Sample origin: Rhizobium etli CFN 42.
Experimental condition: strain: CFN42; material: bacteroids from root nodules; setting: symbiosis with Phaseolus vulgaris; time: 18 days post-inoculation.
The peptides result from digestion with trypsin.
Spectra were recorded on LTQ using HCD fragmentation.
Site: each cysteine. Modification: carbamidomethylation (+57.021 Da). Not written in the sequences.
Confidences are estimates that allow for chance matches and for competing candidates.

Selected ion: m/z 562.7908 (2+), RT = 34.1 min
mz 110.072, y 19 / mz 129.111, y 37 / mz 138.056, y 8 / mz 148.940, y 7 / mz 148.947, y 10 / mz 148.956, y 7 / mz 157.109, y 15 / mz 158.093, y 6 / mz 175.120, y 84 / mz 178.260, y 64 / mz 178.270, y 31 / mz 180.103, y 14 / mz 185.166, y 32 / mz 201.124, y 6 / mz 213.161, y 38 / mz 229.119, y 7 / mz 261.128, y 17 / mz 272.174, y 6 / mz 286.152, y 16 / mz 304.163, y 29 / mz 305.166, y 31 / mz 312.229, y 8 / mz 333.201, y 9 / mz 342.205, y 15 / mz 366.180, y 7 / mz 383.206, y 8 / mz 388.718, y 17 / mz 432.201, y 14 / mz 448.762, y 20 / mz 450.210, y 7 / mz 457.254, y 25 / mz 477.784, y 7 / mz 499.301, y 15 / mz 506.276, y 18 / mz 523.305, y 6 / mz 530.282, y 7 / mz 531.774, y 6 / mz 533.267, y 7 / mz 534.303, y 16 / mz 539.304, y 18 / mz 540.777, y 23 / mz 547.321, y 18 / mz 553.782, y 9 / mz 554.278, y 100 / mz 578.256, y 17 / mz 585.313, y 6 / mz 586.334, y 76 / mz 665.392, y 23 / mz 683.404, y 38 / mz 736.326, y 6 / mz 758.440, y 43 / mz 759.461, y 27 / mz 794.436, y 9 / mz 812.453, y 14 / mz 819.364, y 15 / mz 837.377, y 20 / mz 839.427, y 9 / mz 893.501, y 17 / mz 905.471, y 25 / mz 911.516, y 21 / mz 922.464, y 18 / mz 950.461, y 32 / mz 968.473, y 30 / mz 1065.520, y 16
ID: REYEGTTLR - 99%
Elemental formula: C47H77N15O17; Calculated mass: 1123.5622 Da; Explained intensity: 30%; Bond coverage: 6 of 8; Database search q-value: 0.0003; Protein match: Nitrilotriacetate monooxygenase protein, component A (ntaA, Q2K248); Residues: 420-428; Stretches of unproven order: Y3-E4, G5-T6
Peaks accounted for: 554.278 -> precursor-NH3²⁺, 175.120 -> y1, 950.461 -> b8, 968.473 -> y8, 837.377 -> b7, 547.321 -> y5, 922.464 -> a8, 578.256 -> b4, 286.152 -> b2, 819.364 -> b7-H2O, 157.109 -> y1-H2O, 839.427 -> y7, 553.782 -> precursor-H2O²⁺, 736.326 -> b6, 158.093 -> y1-NH3